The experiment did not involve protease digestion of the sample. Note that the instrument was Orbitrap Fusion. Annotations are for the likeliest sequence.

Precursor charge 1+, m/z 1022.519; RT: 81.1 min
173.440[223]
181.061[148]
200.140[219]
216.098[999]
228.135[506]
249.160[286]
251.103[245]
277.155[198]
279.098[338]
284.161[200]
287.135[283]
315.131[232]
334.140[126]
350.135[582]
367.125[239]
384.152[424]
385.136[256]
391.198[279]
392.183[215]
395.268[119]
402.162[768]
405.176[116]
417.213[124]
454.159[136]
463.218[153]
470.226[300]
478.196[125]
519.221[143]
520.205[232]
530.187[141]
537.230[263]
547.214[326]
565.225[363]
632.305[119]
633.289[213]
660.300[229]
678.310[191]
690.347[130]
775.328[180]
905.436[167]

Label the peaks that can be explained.
216.098 (b2 +SQ), 287.135 (b3 +A), 402.162 (b4 +D), 565.225 (b5 +Y), 678.310 (b6 +L), 905.436 (b8 +NL), 384.152 (b4-H2O), 385.136 (b4-NH3), 547.214 (b5-H2O), 660.300 (b6-H2O), 775.328 (b7-NH3), 537.230 (a5), 315.131 (int QAD), 350.135 (int ADY), 391.198 (int YLN), 392.183 (int DYL), 463.218 (int ADYL), 478.196 (int QADY)

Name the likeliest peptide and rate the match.
SQADYLNLV
Probability: 0.99

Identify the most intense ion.
m/z 216.098 is b2: the first 2 residues (SQ), charge 1+.

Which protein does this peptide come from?
V-type proton ATPase subunit d 1 (ATP6V0D1, P61421), residues 29 to 37.